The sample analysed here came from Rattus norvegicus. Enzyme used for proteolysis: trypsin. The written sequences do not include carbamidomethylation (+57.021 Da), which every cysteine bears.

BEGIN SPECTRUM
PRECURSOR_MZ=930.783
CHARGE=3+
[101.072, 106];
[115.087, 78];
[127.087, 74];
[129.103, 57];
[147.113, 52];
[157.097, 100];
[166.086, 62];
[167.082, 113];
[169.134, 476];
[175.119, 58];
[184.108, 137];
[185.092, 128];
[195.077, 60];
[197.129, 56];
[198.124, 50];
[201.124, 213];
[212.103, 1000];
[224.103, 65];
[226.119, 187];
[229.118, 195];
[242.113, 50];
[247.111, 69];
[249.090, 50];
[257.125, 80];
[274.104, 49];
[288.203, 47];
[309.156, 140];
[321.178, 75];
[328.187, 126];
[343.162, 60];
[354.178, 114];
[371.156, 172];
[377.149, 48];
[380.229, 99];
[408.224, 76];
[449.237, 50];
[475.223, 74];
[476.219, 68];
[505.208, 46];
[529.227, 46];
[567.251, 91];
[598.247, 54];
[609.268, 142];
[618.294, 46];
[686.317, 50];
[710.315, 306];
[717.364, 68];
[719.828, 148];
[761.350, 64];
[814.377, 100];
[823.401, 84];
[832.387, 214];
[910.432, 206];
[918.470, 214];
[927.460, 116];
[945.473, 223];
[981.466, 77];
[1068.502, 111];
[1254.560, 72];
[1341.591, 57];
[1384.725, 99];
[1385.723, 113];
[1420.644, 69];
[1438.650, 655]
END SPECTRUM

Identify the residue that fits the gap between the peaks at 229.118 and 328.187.
Delta = 99.069; match: valine (V) (residue mass 99.068).

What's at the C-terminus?
Residue: lysine (K).

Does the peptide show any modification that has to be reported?
Yes, this peptide carries oxidation on M4.

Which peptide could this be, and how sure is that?
1. DIVM[Oxidation]TQGALPNPVPSGESASITCQSSK [0.99]

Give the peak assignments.
mz,ion
212.103,int. PN
1438.650,y14
169.134,int. PV-CO
710.315,y6
945.473,b9
832.387,b8
201.124,a2
910.432,y8
229.118,b2
371.156,int. PSGE
719.828,y14^2
609.268,y5
309.156,int. PNP
184.108,int. PN-CO
185.092,int. PS
328.187,b3
927.460,b9-H2O
167.082,int. PS-H2O
1068.502,y10
101.072,Q immonium
157.097,int. PS-CO
814.377,b8-H2O
823.401,y7
257.125,int. QGA
981.466,y9
408.224,int. PNPV
321.178,y3
475.223,b4
1254.560,y12
1420.644,y14-H2O
247.111,int. VM[Oxidation]
476.219,int. VM[Oxidation]TQ
224.103,int. PSG-H2O
761.350,b7
1341.591,y13
129.103,y1-H2O
197.129,int. PV
147.113,y1
449.237,y4
686.317,b6-H2O
249.090,int. M[Oxidation]T
242.113,int. PSG
274.104,int. SGE
377.149,int. M[Oxidation]TQ
529.227,int. PSGESA

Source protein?
Ig-like domain-containing protein (ENSRNOG00000068055, A0A8I6G3M2), residues 1 to 27.

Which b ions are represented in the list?
b2, b3, b4, b7, b8 and b9.

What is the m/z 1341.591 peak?
That peak, m/z 1341.591, is y13: the last 13 residues (SGESASITCQSSK), charge 1+.

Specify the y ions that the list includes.
y1, y3, y4, y5, y6, y7, y8, y9, y10, y12, y13 and y14.